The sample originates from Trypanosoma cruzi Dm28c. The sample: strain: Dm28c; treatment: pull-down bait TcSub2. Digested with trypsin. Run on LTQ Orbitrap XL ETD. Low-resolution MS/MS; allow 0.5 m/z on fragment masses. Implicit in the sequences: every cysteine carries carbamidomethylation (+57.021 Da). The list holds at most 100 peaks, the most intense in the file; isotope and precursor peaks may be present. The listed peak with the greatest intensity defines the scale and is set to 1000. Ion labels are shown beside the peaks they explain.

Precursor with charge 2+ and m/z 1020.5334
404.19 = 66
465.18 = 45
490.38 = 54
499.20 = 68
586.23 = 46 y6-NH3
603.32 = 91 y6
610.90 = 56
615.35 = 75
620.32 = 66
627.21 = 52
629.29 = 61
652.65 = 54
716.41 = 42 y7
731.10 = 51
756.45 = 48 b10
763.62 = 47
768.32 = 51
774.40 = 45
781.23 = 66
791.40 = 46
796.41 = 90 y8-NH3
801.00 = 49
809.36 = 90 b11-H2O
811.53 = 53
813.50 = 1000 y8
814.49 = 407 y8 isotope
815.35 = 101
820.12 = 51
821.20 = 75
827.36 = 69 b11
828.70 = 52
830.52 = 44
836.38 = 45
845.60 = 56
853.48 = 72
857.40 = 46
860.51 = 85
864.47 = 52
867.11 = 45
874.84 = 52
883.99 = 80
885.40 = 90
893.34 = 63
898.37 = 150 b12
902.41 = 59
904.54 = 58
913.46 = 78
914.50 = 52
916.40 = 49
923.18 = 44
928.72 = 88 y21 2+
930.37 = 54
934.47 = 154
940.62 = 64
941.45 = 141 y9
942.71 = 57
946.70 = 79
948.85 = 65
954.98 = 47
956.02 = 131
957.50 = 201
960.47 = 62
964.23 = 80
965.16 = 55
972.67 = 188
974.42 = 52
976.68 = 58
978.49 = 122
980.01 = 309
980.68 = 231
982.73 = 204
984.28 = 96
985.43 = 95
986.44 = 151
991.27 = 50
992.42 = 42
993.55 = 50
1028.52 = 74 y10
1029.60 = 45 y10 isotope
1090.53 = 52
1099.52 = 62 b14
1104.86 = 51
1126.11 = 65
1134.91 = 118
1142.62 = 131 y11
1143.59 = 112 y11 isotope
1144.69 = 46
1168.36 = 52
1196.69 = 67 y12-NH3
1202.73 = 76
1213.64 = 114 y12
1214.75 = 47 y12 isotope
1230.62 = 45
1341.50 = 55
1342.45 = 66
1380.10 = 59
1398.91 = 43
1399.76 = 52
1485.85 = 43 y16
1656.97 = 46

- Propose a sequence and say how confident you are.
  LAAQGGGSGGAANSKPLLSGGNR
Reliability: 0.99
Could also be: none found

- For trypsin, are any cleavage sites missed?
  No missed sites.